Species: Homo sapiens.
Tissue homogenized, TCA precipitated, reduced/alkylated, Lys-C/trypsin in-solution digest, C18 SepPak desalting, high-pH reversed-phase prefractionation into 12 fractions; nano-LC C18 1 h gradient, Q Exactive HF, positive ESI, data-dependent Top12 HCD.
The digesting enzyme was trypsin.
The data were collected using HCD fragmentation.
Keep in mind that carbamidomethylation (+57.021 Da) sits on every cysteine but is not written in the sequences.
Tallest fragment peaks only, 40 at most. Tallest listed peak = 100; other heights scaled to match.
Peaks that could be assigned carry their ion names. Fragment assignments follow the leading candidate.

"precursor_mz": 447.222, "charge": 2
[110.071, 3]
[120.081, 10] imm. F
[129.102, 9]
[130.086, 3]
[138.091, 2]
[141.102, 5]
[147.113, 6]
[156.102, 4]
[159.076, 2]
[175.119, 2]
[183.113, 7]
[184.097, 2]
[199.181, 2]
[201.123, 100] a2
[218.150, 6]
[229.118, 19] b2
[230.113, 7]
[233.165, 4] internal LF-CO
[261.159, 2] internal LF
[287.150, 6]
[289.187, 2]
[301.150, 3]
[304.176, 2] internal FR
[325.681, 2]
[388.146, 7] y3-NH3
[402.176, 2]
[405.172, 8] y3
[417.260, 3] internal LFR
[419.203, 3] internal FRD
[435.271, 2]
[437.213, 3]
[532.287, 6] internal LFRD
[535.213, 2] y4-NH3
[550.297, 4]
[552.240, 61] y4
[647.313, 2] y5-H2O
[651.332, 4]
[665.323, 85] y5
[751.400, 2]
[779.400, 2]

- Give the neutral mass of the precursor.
  892.429 Da, calculated as (m/z − 1.00728) × 2.

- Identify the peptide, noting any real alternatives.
  DLLFRDD (0.90)

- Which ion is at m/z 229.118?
  m/z 229.118 represents b2, namely the first 2 residues (DL), charge 1+.